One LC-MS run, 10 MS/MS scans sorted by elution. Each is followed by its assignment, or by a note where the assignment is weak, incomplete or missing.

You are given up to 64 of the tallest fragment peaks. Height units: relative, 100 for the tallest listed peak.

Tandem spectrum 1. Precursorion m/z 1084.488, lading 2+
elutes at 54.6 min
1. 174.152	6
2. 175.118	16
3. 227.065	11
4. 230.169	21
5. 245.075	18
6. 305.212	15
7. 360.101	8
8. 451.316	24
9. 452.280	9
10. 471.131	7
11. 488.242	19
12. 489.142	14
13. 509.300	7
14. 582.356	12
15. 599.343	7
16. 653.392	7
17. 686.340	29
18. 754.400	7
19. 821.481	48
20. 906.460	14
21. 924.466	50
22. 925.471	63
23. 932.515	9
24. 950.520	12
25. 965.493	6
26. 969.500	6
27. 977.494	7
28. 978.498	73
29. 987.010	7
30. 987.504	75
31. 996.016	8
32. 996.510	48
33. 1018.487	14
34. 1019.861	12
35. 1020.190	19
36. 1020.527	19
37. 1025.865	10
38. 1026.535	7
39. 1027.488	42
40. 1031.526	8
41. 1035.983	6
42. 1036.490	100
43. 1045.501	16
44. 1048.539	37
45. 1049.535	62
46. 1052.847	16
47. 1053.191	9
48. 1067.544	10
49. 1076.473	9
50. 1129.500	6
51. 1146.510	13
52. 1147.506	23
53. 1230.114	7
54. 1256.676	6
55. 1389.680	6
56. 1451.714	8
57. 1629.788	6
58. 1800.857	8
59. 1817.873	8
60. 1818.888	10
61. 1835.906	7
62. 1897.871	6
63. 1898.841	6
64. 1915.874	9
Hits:
1. (+304.21)-FGSTGST(+79.97)PPVS(+79.97)PTPSER | weak, 60%
2. (+304.21)-FGSTGS(+79.97)TPPVS(+79.97)PTPSER | very weak, 25%
Peaks accounted for (top candidate): 175.118 y1 | 305.212 whole tag | 452.280 b1 | 488.242 y4 | 509.300 b2 | 686.340 y6 | 754.400 b5 | 924.466 b7-H3PO4 | 1048.539 y10-H3PO4 | 1146.510 y10

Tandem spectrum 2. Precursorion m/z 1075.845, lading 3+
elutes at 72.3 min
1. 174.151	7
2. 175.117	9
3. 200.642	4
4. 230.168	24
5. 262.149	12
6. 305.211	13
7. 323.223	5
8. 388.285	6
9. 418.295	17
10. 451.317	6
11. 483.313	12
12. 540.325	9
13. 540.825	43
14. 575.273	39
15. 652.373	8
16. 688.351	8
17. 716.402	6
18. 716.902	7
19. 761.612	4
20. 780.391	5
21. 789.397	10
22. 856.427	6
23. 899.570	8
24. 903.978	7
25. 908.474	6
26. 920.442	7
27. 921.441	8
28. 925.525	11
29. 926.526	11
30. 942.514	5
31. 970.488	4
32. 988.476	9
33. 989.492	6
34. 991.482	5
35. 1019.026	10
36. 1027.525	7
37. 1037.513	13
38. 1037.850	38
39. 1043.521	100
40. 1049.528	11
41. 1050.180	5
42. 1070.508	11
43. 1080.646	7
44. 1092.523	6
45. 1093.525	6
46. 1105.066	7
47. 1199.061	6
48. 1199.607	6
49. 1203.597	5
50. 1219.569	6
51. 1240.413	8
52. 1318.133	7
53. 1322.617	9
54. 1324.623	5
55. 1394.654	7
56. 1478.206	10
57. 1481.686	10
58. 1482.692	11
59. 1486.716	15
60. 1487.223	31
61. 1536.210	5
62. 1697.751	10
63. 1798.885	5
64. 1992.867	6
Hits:
1. (+304.21)-IK(+304.21)DDGPS(+79.97)QSESATETAMTLPSESR | strong, 95%
Chemical formula: C118[13C]14H220N31[15N]4O53PS
Calculated monoisotopic mass: 3224.5405 Da
From protein: Leucine-rich repeat-containing protein 40 (LRRC40, Q9H9A6)
Peaks accounted for: 175.117 y1 | 262.149 y2 | 305.211 whole tag | 418.295 b1 | 483.313 b3^2 | 540.825 b4^2 | 575.273 y5 | 652.373 b7-H3PO4^2 | 688.351 y6 | 716.402 b8-H3PO4^2 | 716.902 b8-H3PO4^2 13C | 789.397 y7 | 920.442 y8 | 921.441 y8 13C | 991.482 y9 | 1080.646 b4 | 1092.523 y10 | 1093.525 y10 13C | 1322.617 y12 | 1482.692 b22^2

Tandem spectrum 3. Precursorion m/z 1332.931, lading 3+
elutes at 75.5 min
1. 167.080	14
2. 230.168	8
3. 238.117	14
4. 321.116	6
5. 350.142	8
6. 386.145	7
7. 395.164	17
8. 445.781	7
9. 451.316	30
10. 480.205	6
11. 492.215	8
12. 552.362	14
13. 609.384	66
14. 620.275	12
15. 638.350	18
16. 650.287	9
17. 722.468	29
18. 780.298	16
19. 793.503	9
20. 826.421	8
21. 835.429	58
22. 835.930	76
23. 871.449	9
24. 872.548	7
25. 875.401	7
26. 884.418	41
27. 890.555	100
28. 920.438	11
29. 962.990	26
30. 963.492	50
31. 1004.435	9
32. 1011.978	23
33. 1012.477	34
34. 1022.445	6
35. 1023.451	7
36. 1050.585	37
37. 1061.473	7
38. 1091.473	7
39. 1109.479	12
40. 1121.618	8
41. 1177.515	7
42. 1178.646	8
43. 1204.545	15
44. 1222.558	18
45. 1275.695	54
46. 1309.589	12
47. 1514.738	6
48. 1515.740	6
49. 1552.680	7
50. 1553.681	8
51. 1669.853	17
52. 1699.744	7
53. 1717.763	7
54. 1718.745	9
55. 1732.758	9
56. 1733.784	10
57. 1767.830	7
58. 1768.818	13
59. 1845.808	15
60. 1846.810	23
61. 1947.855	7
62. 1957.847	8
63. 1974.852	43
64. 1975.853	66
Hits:
1. (+42.01)-AEPSAATQSHSISSSSFGAEPSAPGGGGS(+79.97)PGAC(+57.02)PALGTK(+304.21) | strong, 90%
Chemical formula: C158[13C]7H260N45[15N]2O64PS
Calculated monoisotopic mass: 3995.8169 Da
From protein: Reticulon-3 (RTN3, O95197)
Peaks accounted for: 386.145 PGAC(+57.02) internal | 445.781 y6^2 | 451.316 y1 | 480.205 b5-H2O | 552.362 y2 | 609.384 y3 | 638.350 y10^2 | 722.468 y4 | 793.503 y5 | 835.429 y16-H3PO4^2 | 835.930 y16-H3PO4^2 13C | 872.548 y6-H2O | 884.418 y16^2 | 890.555 y6 | 962.990 y19-H3PO4^2 | 963.492 y19-H3PO4^2 13C | 1004.435 b10-H2O | 1011.978 y19^2 | 1012.477 y19^2 13C | 1022.445 b10 | 1023.451 b10 13C | 1050.585 y7 | 1091.473 b11-H2O | 1109.479 b11 | 1121.618 y8 | 1178.646 y9 | 1204.545 b12-H2O | 1222.558 b12 | 1275.695 y10 | 1309.589 b13 | 1552.680 b16-H2O | 1553.681 b16-H2O 13C | 1669.853 y16-H3PO4 | 1699.744 b17-H2O | 1717.763 b17 | 1767.830 y16 | 1768.818 y16 13C | 1845.808 b19 | 1846.810 b19 13C | 1974.852 b20 | 1975.853 b20 13C

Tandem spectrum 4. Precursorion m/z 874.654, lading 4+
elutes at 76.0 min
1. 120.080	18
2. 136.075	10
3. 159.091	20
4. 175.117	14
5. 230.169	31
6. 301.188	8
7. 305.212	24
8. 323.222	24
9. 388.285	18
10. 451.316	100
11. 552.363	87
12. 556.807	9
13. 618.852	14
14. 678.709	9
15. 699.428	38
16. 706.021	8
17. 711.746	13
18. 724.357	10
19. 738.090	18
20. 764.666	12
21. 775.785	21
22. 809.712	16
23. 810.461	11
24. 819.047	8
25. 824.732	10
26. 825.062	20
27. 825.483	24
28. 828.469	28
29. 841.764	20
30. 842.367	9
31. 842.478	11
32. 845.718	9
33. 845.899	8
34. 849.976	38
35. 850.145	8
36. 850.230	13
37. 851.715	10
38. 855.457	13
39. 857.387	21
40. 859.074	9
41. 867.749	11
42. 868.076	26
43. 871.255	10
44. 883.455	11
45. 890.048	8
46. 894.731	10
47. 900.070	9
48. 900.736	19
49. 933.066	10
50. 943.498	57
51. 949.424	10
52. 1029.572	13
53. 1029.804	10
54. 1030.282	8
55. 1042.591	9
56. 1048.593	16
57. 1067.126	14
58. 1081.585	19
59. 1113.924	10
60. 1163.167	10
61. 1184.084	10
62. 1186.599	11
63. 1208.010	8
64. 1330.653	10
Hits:
1. (+304.21)-RAS(+79.97)SK(+304.21)GGGGYTC(+57.02)QS(+79.97)GSGWDEFTK(+304.21) | very weak, 20%
2. (+304.21)-RAS(+79.97)S(+79.97)K(+304.21)GGGGYTC(+57.02)QSGSGWDEFTK(+304.21) | very weak, 15%
3. (+304.21)-RAS(+79.97)SK(+304.21)GGGGYT(+79.97)C(+57.02)QSGSGWDEFTK(+304.21) | very weak, 10%
4. (+304.21)-RASSK(+304.21)GGGGY(+79.97)TC(+57.02)QS(+79.97)GSGWDEFTK(+304.21) | very weak, 10%
Peaks accounted for (top candidate): 120.080 immonium F | 136.075 immonium Y | 159.091 immonium W | 301.188 b3-H3PO4^2 | 305.212 whole tag | 451.316 y1 | 552.363 y2 | 699.428 y3 | 810.461 y4-H2O | 828.469 y4 | 851.715 b18^3 | 890.048 b19^3 | 933.066 b20^3 | 943.498 y5 | 1186.599 y7 | 1330.653 y9

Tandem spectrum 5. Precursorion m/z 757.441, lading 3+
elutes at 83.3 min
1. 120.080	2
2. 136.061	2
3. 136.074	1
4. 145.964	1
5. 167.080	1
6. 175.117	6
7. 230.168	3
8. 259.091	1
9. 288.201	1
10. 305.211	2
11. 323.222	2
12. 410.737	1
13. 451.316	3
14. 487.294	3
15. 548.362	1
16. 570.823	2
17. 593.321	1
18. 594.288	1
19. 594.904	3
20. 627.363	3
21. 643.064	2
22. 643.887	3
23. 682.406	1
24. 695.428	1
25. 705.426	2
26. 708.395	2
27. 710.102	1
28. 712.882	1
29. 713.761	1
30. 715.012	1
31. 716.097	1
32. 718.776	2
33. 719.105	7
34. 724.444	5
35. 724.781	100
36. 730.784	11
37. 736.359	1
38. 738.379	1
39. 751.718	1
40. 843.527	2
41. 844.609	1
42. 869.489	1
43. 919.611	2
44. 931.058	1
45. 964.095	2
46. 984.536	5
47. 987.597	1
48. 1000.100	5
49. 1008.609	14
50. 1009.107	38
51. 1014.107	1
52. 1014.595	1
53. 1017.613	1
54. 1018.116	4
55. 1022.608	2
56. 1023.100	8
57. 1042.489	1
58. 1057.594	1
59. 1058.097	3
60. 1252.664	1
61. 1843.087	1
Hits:
1. (+304.21)-K(+304.21)LS(+79.97)LRPTVAELQAR | strong, 90%
Chemical formula: C85[13C]14H175N24[15N]4O29P
Calculated monoisotopic mass: 2269.3168 Da
Peaks accounted for: 175.117 y1 | 305.211 whole tag | 487.294 y4 | 570.823 y10^2 | 594.904 b5-H3PO4^2 | 627.363 y11^2 | 643.887 b5^2 | 724.781 p-H3PO4^3 | 843.527 b10-H3PO4^2 | 919.611 b3-H3PO4 | 964.095 b12-H3PO4^2 | 984.536 y9

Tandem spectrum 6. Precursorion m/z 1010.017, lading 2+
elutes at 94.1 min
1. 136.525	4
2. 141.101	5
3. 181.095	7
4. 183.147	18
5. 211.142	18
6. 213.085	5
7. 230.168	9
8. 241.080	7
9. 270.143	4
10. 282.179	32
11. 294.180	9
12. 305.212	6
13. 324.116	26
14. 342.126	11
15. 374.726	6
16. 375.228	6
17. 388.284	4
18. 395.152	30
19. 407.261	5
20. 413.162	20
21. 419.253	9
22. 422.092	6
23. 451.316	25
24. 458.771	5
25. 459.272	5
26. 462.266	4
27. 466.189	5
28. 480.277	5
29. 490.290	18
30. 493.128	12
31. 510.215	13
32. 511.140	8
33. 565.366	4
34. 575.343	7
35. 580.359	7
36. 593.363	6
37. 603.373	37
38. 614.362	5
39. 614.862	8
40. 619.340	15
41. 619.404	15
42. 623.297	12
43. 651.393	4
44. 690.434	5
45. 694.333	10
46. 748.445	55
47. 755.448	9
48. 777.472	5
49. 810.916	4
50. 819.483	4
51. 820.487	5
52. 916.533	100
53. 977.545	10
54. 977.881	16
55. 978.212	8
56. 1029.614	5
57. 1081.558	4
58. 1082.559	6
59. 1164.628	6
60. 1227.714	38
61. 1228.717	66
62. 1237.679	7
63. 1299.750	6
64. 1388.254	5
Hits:
1. (+42.01)-S(+79.97)ETAPLAPTIPAPAEK(+304.21) | strong, 95%
Chemical formula: C81[13C]7H145N18[15N]2O31P
Calculated monoisotopic mass: 2018.0298 Da
From protein: Histone H1.3 (H1-3, P16402)
Peaks accounted for: 183.147 PL-CO internal | 211.142 PL internal | 241.080 b2-H3PO4 | 270.143 TAP internal | 282.179 APL internal | 305.212 whole tag | 342.126 b3-H3PO4 | 413.162 b4-H3PO4 | 422.092 b3-H2O | 451.316 y1 | 480.277 PLAPT internal | 493.128 b4-H2O | 510.215 b5-H3PO4 | 511.140 b4 | 580.359 y2 | 593.363 PLAPTI internal | 614.362 y9^2 | 614.862 y9^2 13C | 623.297 b6-H3PO4 | 651.393 y3 | 694.333 b7-H3PO4 | 748.445 y4 | 819.483 y5 | 916.533 y6 | 1029.614 y7 | 1227.714 y9

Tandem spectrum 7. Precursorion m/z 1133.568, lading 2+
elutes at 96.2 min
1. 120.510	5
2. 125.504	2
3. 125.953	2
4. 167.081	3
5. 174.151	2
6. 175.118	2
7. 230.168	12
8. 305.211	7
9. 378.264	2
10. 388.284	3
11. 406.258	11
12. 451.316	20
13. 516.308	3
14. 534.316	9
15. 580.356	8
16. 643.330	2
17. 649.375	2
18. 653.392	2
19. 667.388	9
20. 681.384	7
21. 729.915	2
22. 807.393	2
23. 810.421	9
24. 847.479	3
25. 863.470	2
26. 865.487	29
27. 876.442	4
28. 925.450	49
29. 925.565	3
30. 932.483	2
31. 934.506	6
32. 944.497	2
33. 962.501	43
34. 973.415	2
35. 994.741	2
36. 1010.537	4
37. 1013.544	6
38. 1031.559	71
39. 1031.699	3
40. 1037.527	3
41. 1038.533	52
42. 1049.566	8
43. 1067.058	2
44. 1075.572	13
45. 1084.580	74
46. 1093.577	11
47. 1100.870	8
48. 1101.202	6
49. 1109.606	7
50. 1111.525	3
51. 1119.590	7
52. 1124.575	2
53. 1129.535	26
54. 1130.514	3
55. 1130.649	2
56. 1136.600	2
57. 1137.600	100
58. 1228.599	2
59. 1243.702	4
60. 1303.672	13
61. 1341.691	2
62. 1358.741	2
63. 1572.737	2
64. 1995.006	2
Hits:
1. (+304.21)-TQFEDLVPS(+79.97)PTSEK(+304.21) | very strong, 99%
Chemical formula: C85[13C]14H159N18[15N]4O35P
Calculated monoisotopic mass: 2265.1427 Da
Peaks accounted for: 305.211 whole tag | 378.264 a1 | 406.258 b1 | 451.316 y1 | 516.308 b2-H2O | 534.316 b2 | 580.356 y2 | 649.375 y3-H2O | 653.392 a3 | 667.388 y3 | 681.384 b3 | 810.421 b4 | 847.479 y5-H2O | 865.487 y5 | 925.450 b5 | 934.506 y6-H3PO4 | 1010.537 a6 | 1031.559 y7-H3PO4 | 1038.533 b6 | 1084.580 p-H3PO4^2 | 1109.606 a7 | 1111.525 y7-H2O | 1119.590 b7-H2O | 1129.535 y7 | 1137.600 b7 | 1228.599 y8 | 1243.702 y9-H3PO4 | 1303.672 b9-H3PO4 | 1341.691 y9 | 1358.741 y10-H3PO4

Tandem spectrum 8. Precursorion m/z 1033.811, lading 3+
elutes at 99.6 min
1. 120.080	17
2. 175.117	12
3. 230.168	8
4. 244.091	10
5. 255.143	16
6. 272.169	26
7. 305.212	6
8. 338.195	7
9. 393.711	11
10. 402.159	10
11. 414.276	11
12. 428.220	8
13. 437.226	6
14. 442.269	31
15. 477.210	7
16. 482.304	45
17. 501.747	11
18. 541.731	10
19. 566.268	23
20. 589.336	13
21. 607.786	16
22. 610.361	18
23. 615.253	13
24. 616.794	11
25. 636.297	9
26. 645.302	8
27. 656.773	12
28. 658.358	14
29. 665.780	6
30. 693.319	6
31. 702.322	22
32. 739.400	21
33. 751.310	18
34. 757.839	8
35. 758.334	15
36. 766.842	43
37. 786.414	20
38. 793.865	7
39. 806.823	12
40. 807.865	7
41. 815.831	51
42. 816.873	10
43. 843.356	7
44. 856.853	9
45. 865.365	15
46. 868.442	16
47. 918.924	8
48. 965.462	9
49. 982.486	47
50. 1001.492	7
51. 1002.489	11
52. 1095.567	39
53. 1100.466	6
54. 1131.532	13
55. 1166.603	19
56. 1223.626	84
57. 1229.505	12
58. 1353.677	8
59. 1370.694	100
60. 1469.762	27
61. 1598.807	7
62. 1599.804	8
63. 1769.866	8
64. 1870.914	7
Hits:
1. (+304.21)-HFS(+79.97)QSEETGNEVFGALNEEQPLPR | strong, 95%
Chemical formula: C125[13C]7H201N34[15N]2O48P
Calculated monoisotopic mass: 3098.4307 Da
From protein: Ral GTPase-activating protein subunit alpha-1 (RALGAPA1, Q6GYQ0)
Peaks accounted for: 120.080 immonium F | 175.117 y1 | 244.091 NE internal | 255.143 y2-NH3 | 272.169 y2 | 305.212 whole tag | 393.711 b4-H3PO4^2 | 402.159 ETGN internal | 414.276 a1 | 437.226 b5-H3PO4^2 | 442.269 b1 | 477.210 b5-H2O^2 | 482.304 y4 | 501.747 b6-H3PO4^2 | 541.731 b6-H2O^2 | 566.268 b7-H3PO4^2 | 589.336 b2 | 610.361 y5 | 615.253 b7^2 | 616.794 b8-H3PO4^2 | 645.302 b9-H3PO4^2 | 656.773 b8-H2O^2 | 658.358 b3-H3PO4 | 665.780 b8^2 | 702.322 b10-H3PO4^2 | 739.400 y6 | 751.310 b10^2 | 766.842 b11-H3PO4^2 | 786.414 b4-H3PO4 | 806.823 b11-H2O^2 | 815.831 b11^2 | 856.853 b12-NH3^2 | 865.365 b12^2 | 868.442 y7 | 965.462 y8-NH3 | 982.486 y8 | 1002.489 b6-H3PO4 | 1095.567 y9 | 1100.466 b6 | 1131.532 b7-H3PO4 | 1166.603 y10 | 1223.626 y11 | 1229.505 b7 | 1353.677 y12-NH3 | 1370.694 y12 | 1469.762 y13 | 1598.807 y14 | 1599.804 y14 13C | 1769.866 y16 | 1870.914 y17

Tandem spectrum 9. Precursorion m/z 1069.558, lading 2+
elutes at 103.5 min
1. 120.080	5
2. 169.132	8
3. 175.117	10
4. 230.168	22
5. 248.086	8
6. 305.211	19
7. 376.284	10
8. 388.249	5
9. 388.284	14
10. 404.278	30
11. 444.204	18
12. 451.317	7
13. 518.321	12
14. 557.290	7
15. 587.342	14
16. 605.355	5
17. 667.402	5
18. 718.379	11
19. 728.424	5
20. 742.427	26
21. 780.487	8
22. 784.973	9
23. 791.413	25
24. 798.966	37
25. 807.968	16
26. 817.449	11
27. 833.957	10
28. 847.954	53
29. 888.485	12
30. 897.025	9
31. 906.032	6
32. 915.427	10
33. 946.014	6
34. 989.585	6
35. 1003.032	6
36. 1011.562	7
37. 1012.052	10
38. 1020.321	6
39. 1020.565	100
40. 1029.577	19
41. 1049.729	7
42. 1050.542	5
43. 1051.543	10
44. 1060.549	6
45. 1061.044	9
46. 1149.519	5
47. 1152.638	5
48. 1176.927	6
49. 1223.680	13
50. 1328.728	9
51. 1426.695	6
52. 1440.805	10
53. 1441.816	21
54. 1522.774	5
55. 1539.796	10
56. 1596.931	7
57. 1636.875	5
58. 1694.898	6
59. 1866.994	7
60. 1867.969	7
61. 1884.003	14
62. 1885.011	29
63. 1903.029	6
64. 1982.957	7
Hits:
1. (+304.21)-VNS(+79.97)MVAYK(+304.21)IPVND | very strong, 99%
Chemical formula: C80[13C]14H155N18[15N]4O29PS
Calculated monoisotopic mass: 2137.1140 Da
From protein: Mitotic spindle assembly checkpoint protein MAD2A (MAD2L1, Q13257)
Peaks accounted for: 248.086 y2 | 305.211 whole tag | 376.284 a1 | 404.278 b1 | 444.204 y4 | 518.321 b2 | 557.290 y5 | 587.342 b3-H3PO4 | 667.402 AYK(+304.21) internal | 718.379 b4-H3PO4 | 742.427 b8-H3PO4^2 | 780.487 AYK(+304.21)I internal | 791.413 b8^2 | 798.966 b9-H3PO4^2 | 817.449 b5-H3PO4 | 847.954 b9^2 | 888.485 b6-H3PO4 | 897.025 b11-H3PO4^2 | 915.427 b5 | 946.014 b11^2 | 989.585 y6 | 1003.032 b12^2 | 1020.565 p-H3PO4^2 | 1051.543 b7-H3PO4 | 1060.549 p-H2O^2 | 1061.044 p-NH3^2 | 1149.519 b7 | 1152.638 y7 | 1223.680 y8 | 1596.931 b9-H3PO4 | 1694.898 b9

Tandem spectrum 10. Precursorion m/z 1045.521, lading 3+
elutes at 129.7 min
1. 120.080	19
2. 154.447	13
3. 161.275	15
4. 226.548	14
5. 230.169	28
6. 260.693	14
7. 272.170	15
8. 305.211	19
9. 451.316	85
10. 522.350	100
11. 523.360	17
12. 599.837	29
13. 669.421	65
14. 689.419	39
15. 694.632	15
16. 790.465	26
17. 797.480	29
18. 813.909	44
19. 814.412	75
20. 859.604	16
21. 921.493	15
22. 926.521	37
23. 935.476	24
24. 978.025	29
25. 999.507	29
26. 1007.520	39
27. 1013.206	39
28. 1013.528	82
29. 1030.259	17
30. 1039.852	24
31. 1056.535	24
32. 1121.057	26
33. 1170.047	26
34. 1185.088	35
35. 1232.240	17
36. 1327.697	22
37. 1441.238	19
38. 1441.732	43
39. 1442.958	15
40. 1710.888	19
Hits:
1. (+304.21)-RIDTPS(+79.97)LEEPSDLEELEQFAK(+304.21) | strong, 90%
2. (+304.21)-RIDTPSLEEPS(+79.97)DLEELEQFAK(+304.21) | very weak, 5%
Chemical formula: C122[13C]14H219N28[15N]4O49P
Calculated monoisotopic mass: 3133.5717 Da
Peaks accounted for (top candidate): 120.080 immonium F | 305.211 whole tag | 451.316 y1 | 522.350 y2 | 599.837 b8-H3PO4^2 | 669.421 y3 | 689.419 b3 | 790.465 b4 | 797.480 y4 | 813.909 b12-H3PO4^2 | 814.412 b12-H3PO4^2 13C | 926.521 y5 | 999.507 b15-H3PO4^2 | 1039.852 p-NH3^3 | 1327.697 b9-H3PO4

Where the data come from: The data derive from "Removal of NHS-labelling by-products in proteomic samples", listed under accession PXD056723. Organisms in this study: Homo sapiens and Bos taurus. The study develops a post-labelling treatment to reverse over-labelling of serine, threonine and tyrosine residues by NHS-ester isobaric (TMT) reagents, aiming to improve identification and quantitation. A BSA/casein digest was treated with methanol, ammonium hydroxide, hydroxylamine or methylamine, and TMTpro-labelled Expi293 human cell peptides were quenched with Tris, hydroxylamine or methylamine, then pooled and phospho-enriched to test compatibility with phosphopeptides. Sample details: strain: Expi293; material: cell line tryptic peptides; treatment: pooled quench conditions; extract: phosphopeptide enriched (Zr IMAC); pooled channels: Tris, hydroxylamine, methylamine quench. Digested with trypsin. The peptide ions were fragmented by HCD; the mass spectrometer was Orbitrap Ascend.